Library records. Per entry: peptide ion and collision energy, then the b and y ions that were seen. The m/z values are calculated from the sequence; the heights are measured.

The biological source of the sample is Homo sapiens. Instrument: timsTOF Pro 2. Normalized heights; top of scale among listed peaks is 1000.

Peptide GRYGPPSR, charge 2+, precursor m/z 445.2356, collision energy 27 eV
{214.130, 85} b2
{359.204, 148} y3
{377.193, 366} b3
{434.215, 1000} b4
{456.257, 676} y4
{513.278, 817} y5
{531.267, 669} b5
{676.341, 155} y6
{715.352, 444} b7

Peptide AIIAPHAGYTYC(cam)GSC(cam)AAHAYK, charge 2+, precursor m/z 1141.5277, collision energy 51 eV
{298.213, 524} b3
{310.176, 541} y2
{369.250, 688} b4
{381.213, 213} y3
{466.302, 1000} b5
{603.361, 688} b6
{660.346, 639} y6
{674.398, 721} b7
{731.420, 377} b8
{894.483, 426} b9
{964.431, 180} y9
{1124.461, 180} y10
{1388.572, 410} y12
{1608.657, 164} y14
{1679.694, 688} y15

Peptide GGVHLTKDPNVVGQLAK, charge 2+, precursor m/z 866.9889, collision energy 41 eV
{331.234, 179} y3
{351.178, 1000} b4
{459.293, 350} y4
{464.262, 602} b5
{516.314, 577} y5
{565.309, 447} b6
{615.382, 463} y6
{693.404, 512} b7
{714.451, 350} y7
{808.431, 488} b8
{925.547, 301} y9
{1040.573, 244} y10
{1118.595, 480} b11
{1168.668, 521} y11
{1217.664, 390} b12
{1269.716, 211} y12
{1274.685, 195} b13
{1382.800, 171} y13
{1402.744, 415} b14

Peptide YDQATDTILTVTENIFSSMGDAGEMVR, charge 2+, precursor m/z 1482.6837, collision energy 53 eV
{534.270, 811} y4
{579.241, 459} b5
{591.292, 1000} y5
{662.329, 297} y6
{694.268, 203} b6
{777.356, 608} y7
{795.316, 365} b7
{834.377, 297} y8
{908.400, 135} b8
{965.418, 284} y9
{1021.484, 135} b9
{1052.450, 541} y10
{1122.531, 541} b10
{1139.482, 608} y11
{1221.600, 662} b11
{1286.550, 703} y12
{1451.690, 324} b13
{1678.817, 135} b15

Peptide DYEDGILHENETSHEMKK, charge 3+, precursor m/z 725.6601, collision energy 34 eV
{279.098, 323} b2
{408.140, 667} b3
{523.167, 531} b4
{535.291, 417} y4
{552.261, 323} y9^2
{580.189, 260} b5
{616.782, 115} y10^2
{672.350, 281} y5
{685.312, 240} y11^2
{741.854, 604} y12^2
{759.382, 615} y6
{798.396, 219} y13^2
{826.907, 646} y14^2
{860.429, 240} y7
{884.420, 458} y15^2
{948.941, 1000} y16^2
{950.886, 594} b16^2
{1014.934, 135} b17^2
{1103.515, 125} y9
{1369.616, 500} y11

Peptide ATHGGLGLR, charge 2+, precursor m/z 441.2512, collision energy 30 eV
{345.224, 242} y3
{458.309, 344} y4
{515.330, 252} y5
{572.352, 1000} y6
{594.299, 258} b7
{709.410, 136} y7

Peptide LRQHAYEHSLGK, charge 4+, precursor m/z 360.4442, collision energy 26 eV
{268.159, 844} b4^2
{270.192, 594} b2
{303.677, 1000} b5^2
{398.251, 594} b3
{535.310, 922} b4
{541.309, 438} y5
{606.347, 609} b5
{618.318, 750} b10^2
{769.410, 312} b6
{898.453, 734} b7

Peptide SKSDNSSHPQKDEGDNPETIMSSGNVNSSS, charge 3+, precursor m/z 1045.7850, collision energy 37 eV
{394.157, 118} y4
{598.786, 529} b11^2
{607.268, 314} y6
{751.322, 569} y8
{806.845, 314} b15^2
{838.354, 284} y9
{843.359, 686} b8
{863.867, 98} b16^2
{969.394, 559} y10
{1027.438, 431} b19^2
{1034.442, 1000} y20^2
{1083.980, 98} b20^2
{1146.998, 569} y22^2
{1149.501, 520} b21^2
{1193.017, 323} b22^2
{1322.065, 196} b25^2
{1371.599, 196} b26^2
{1524.658, 255} y29^2
{1612.683, 255} b15

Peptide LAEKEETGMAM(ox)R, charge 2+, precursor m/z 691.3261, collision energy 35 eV
{314.171, 551} b3
{442.266, 898} b4
{571.309, 531} b5
{581.253, 265} y5
{682.301, 612} y6
{811.344, 469} y7
{940.386, 224} y8
{1068.481, 204} y9
{1197.524, 1000} y10

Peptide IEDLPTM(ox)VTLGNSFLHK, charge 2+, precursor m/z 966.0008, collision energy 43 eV
{284.172, 276} y2
{358.161, 1000} b3
{397.256, 638} y3
{471.245, 562} b4
{544.324, 257} y4
{631.356, 305} y5
{745.399, 257} y6
{802.421, 333} y7
{816.381, 362} b7
{915.505, 286} y8
{1016.552, 105} y9
{1115.621, 229} y10
{1129.581, 95} b10
{1186.602, 667} b11
{1262.656, 438} y11
{1363.704, 95} y12
{1387.677, 124} b13
{1460.757, 733} y13

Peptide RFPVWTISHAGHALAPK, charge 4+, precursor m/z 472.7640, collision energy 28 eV
{244.166, 438} y2
{304.177, 259} b2
{315.203, 196} y3
{401.230, 554} b3
{428.287, 411} y4
{451.254, 455} y9^2
{494.274, 205} b8^2
{494.770, 357} y10^2
{499.324, 214} y5
{500.298, 1000} b4
{601.836, 723} y12^2
{626.833, 562} b11^2
{686.377, 89} b5
{744.410, 589} y14^2
{764.441, 357} y8
{787.423, 447} b6

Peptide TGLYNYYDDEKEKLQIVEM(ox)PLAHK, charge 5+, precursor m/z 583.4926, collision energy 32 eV
{272.160, 387} b3
{284.172, 807} y2
{355.209, 371} y3
{468.293, 161} y4
{470.750, 210} y8^2
{565.346, 419} y5
{591.321, 791} y10^2
{712.381, 839} y6
{841.424, 210} y7
{940.492, 161} y8
{1020.028, 532} y17^2
{1053.576, 839} y9
{1234.490, 1000} b10

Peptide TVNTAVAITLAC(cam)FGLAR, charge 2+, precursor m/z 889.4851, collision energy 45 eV
{201.123, 233} b2
{246.156, 95} y2
{315.166, 338} b3
{359.240, 82} y3
{416.214, 214} b4
{416.262, 35} y4
{487.251, 435} b5
{563.330, 142} y5
{586.320, 297} b6
{657.357, 139} b7
{723.361, 183} y6
{770.441, 186} b8
{794.398, 274} y7
{871.488, 211} b9
{907.482, 259} y8
{984.572, 69} b10
{1008.530, 795} y9
{1055.609, 69} b11
{1121.614, 438} y10
{1192.651, 1000} y11
{1291.719, 208} y12
{1362.756, 164} y13
{1463.804, 32} y14
{1577.847, 32} y15

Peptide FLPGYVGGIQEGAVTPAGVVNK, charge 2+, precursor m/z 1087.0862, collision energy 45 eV
{358.213, 702} b3
{360.224, 395} y3
{415.234, 500} b4
{516.314, 631} y5
{578.297, 211} b5
{587.351, 597} y6
{677.366, 465} b6
{684.404, 1000} y7
{734.387, 246} b7
{785.452, 88} y8
{791.409, 228} b8
{884.520, 88} y9
{904.493, 202} b9
{955.557, 219} y10
{1012.579, 105} y11
{1032.551, 202} b10
{1141.621, 237} y12
{1161.594, 395} b11
{1269.680, 421} y13
{1289.652, 368} b13
{1382.764, 123} y14
{1388.721, 184} b14
{1439.785, 377} y15
{1489.769, 96} b15
{1496.807, 228} y16
{1595.875, 246} y17